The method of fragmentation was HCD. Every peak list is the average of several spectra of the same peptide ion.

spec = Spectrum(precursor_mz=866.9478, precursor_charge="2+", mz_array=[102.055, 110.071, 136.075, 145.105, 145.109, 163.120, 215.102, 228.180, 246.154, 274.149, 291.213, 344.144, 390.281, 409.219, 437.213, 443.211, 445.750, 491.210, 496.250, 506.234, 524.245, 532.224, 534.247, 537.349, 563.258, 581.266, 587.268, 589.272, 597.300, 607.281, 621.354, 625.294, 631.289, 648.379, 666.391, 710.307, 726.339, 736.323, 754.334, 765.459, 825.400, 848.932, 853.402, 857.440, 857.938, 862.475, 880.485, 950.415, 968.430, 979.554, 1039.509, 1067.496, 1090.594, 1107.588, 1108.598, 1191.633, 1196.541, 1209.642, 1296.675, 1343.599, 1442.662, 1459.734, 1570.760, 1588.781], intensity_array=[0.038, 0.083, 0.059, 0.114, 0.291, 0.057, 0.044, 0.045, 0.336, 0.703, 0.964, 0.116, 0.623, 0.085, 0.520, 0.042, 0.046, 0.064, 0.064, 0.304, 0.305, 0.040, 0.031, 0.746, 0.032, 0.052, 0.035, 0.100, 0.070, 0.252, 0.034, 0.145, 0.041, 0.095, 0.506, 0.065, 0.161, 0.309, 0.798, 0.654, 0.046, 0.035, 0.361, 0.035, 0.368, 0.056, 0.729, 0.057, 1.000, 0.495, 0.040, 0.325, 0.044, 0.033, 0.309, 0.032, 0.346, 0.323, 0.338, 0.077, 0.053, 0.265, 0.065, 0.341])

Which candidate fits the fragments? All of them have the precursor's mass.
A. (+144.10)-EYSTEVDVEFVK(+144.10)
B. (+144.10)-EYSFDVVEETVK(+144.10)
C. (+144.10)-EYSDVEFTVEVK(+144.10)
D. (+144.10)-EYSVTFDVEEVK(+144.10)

Option A: (+144.10)-EYSTEVDVEFVK(+144.10). b and y ions matched in the spectrum: 22 for A, 10 for B, 10 for C and 12 for D.

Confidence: confident, 99%
Assigned peaks:
m/z 291.213: y1
m/z 390.281: y2
m/z 537.349: y3
m/z 666.391: y4
m/z 765.459: y5
m/z 880.485: y6
m/z 979.554: y7
m/z 1108.598: y8
m/z 1209.642: y9
m/z 1296.675: y10
m/z 1459.734: y11
m/z 274.149: b1
m/z 437.213: b2
m/z 524.245: b3
m/z 625.294: b4
m/z 754.334: b5
m/z 853.402: b6
m/z 968.430: b7
m/z 1067.496: b8
m/z 1196.541: b9
m/z 1343.599: b10
m/z 1442.662: b11
m/z 648.379: y4-18
m/z 862.475: y6-18
m/z 1090.594: y8-18
m/z 1191.633: y9-18
m/z 506.234: b3-18
m/z 607.281: b4-18
m/z 736.323: b5-18
m/z 950.415: b7-18
m/z 246.154: a1
m/z 409.219: a2
m/z 496.250: a3
m/z 597.300: a4
m/z 726.339: a5
m/z 825.400: a6
m/z 1039.509: a8
m/z 857.938: p-18^2
m/z 215.102: int VD
m/z 344.144: int EVD
m/z 443.211: int EVDV
m/z 491.210: int DVEF
m/z 102.055: E immonium
m/z 136.075: Y immonium
m/z 145.109: intact tag